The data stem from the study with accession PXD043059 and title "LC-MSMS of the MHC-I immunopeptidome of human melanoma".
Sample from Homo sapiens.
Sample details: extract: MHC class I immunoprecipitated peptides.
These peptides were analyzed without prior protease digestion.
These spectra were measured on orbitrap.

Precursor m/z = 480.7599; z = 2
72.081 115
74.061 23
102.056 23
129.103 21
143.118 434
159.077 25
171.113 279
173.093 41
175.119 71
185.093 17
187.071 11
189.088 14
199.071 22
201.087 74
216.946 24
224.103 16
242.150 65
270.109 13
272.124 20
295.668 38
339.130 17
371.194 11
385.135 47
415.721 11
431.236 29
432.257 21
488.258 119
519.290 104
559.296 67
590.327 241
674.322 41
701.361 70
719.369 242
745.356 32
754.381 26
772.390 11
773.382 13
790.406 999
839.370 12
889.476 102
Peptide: AVAEASKER (0.99)
Mods: none | Elemental formula: C39H69N13O15 | Error: +1.7 ppm | Explained intensity: 84% | Backbone bonds with an ion: 7 of 8 | From protein: Serine/threonine-protein kinase MRCK beta (CDC42BPB, Q9Y5S2) | Residues: 636-644 | Order taken from the database: K7-E8
Peak annotations: y1 (175.119) | y3 (432.257) | y4 (519.290) | y5 (590.327) | y5 2+ (295.668) | y6 (719.369) | y7 (790.406) | y8 (889.476) | b2 (171.113) | b3 (242.150) | b4 (371.194) | y6-H2O (701.361) | y7-H2O (772.390) | y7-NH3 (773.382) | a2 (143.118) | int. AS (159.077) | int. AE-CO (173.093) | int. AE (201.087) | int. AEA (272.124) | immonium V (72.081) | immonium E (102.056)
Probably mixed in: ESADAGGAQR (2+, m/z 481.22): y4 (431.236) | y5 (488.258) | y6 (559.296) | y7 (674.322) | y8 (745.356)